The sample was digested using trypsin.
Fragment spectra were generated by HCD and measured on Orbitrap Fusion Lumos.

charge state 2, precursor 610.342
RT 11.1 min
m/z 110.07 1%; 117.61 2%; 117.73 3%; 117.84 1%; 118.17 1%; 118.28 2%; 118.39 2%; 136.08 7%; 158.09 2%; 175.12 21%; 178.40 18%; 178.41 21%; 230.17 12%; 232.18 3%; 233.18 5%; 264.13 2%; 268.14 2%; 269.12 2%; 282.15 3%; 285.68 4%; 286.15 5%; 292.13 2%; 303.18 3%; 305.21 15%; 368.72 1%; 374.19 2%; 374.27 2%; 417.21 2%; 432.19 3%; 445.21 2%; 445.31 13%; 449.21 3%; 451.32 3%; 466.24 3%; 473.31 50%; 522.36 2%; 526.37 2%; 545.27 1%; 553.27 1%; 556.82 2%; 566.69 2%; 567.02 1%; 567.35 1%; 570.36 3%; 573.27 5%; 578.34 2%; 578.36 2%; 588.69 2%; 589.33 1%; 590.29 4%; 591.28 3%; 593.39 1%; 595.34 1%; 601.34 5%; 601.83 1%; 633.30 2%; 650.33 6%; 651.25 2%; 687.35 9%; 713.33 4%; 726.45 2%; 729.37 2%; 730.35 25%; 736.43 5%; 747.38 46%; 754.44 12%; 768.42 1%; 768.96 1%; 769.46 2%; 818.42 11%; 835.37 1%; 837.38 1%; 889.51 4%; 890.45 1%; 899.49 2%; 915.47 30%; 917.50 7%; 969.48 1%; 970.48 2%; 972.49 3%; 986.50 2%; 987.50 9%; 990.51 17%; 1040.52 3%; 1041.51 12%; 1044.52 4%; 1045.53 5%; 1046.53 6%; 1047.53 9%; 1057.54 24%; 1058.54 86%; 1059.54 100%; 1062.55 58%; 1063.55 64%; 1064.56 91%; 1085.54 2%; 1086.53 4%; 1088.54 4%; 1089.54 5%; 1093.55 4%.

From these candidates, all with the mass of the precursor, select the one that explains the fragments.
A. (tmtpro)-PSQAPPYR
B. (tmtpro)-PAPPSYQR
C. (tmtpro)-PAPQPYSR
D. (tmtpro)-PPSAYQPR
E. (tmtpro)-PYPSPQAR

B; (tmtpro)-PAPPSYQR. Series b and y, matched ions: 2 for A, 12 for B, 7 for C, 3 for D and 2 for E.

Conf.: 99%
Peak identities:
136.08 immonium Y
158.09 y1-NH3+
175.12 y1+
264.13 int PPS-H2O
282.15 int PPS
286.15 y2-NH3+
303.18 y2+
305.21 cleaved tag
374.19 y6++
374.27 a1+
445.21 int PPSY
445.31 a2+
449.21 y3-NH3+
466.24 y3+
473.31 b2+
553.27 y4+
570.36 b3+
573.27 int PPSYQ
601.34 precursor-H2O++
601.83 precursor-NH3++
633.30 y5-NH3+
650.33 y5+
726.45 a5+
729.37 y6-H2O+
730.35 y6-NH3+
736.43 b5-H2O+
747.38 y6+
754.44 b5+
818.42 y7+
889.51 a6+
899.49 b6-H2O+
917.50 b6+